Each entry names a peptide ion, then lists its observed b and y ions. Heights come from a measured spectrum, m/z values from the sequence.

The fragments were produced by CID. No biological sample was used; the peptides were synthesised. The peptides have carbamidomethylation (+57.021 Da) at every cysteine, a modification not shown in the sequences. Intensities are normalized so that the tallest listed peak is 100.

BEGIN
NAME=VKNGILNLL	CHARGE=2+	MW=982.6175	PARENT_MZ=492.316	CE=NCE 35
mz  relative abundance  Annotation
200.121  20  b4²⁺
228.171  86  b2
245.186  41  y2
313.205  2  b6²⁺
342.214  16  b3
359.229  29  y3
370.227  12  b7²⁺
399.235  8  b4
426.769  98  b8²⁺
442.782  4  y8²⁺
472.313  80  y4
512.319  90  b5
585.397  8  y5
625.403  100  b6
642.419  6  y6
739.446  88  b7
756.461  90  y7
852.530  67  b8
884.556  20  y8
END

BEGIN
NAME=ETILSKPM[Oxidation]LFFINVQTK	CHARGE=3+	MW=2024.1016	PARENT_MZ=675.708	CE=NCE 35
mz  relative abundance  Annotation
231.098  1  b2
248.160  2  y2
344.182  2  b3
351.711  2  y6²⁺
376.219  5  y3
425.245  6  y7²⁺
457.266  3  b4
458.744  2  b8²⁺
475.287  7  y4
498.779  4  y8²⁺
515.286  1  b9²⁺
544.298  3  b5
555.321  3  y9²⁺
588.820  3  b10²⁺
589.330  27  y5
628.839  3  y10²⁺
662.354  5  b11²⁺
702.414  28  y6
718.897  2  b12²⁺
741.413  45  y12²⁺
775.918  2  b13²⁺
784.929  100  y13²⁺
825.452  2  b14²⁺
841.471  52  y14²⁺
849.483  39  y7
889.482  3  b15²⁺
898.013  33  y15²⁺
940.005  3  b16²⁺
948.537  2  y16²⁺
996.551  6  y8
END

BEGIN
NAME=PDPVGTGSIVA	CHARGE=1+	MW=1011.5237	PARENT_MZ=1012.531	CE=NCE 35
mz  relative abundance  Annotation
409.208  6  b4
466.230  3  b5
547.309  2  y6
567.277  7  b6
604.330  11  y7
624.299  7  b7
711.331  33  b8
800.451  80  y9
824.415  62  b9
915.478  2  y10
923.483  100  b10
END

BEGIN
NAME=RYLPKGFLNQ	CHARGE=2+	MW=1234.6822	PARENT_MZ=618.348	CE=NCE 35
mz  relative abundance  Annotation
261.119  9  y2
320.172  6  b2
358.216  2  b6²⁺
374.203  6  y3
431.750  2  b7²⁺
433.256  100  b3
488.292  5  b8²⁺
521.272  15  y4
530.309  6  b4
540.298  2  y9²⁺
545.314  20  b9²⁺
578.293  9  y5
658.404  40  b5
706.388  3  y6
715.425  7  b6
803.441  42  y7
862.493  13  b7
916.525  3  y8
975.577  20  b8
1079.588  3  y9
1089.620  5  b9
END

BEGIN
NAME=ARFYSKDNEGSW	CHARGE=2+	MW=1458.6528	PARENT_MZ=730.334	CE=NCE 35
mz  relative abundance  Annotation
228.146  13  b2
292.129  16  y2
349.151  8  y3
375.214  13  b3
377.206  3  b6²⁺
478.193  8  y4
491.741  11  b8²⁺
538.277  100  b4
556.262  32  b9²⁺
584.773  21  b10²⁺
592.236  18  y5
625.309  53  b5
628.289  89  b11²⁺
694.815  34  y11²⁺
707.263  58  y6
753.404  53  b6
835.358  13  y7
868.431  82  b7
922.390  26  y8
982.474  24  b8
1085.453  5  y9
1111.517  29  b9
1168.538  16  b10
1232.522  13  y10
1255.570  5  b11
END

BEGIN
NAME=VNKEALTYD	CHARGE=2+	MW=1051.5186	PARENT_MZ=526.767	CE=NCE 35
mz  relative abundance  Annotation
214.119  14  b2
297.108  70  y2
342.214  9  b3
378.716  1  b7²⁺
398.156  59  y3
420.211  2  y7²⁺
460.248  34  b8²⁺
471.256  10  b4
477.232  8  y8²⁺
511.240  45  y4
542.293  32  b5
582.277  7  y5
655.377  100  b6
711.320  12  y6
756.425  70  b7
839.415  46  y7
919.488  9  b8
953.457  16  y8
END

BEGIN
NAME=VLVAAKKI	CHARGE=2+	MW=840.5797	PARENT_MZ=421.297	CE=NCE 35
mz  relative abundance  Annotation
132.102  3  y1
213.160  52  b2
260.197  8  y2
312.228  12  b3
315.221  41  y6²⁺
355.750  9  b7²⁺
371.763  21  y7²⁺
383.265  5  b4
388.292  6  y3
454.302  4  b5
459.329  14  y4
530.366  47  y5
582.397  3  b6
629.434  100  y6
710.492  9  b7
742.519  5  y7
END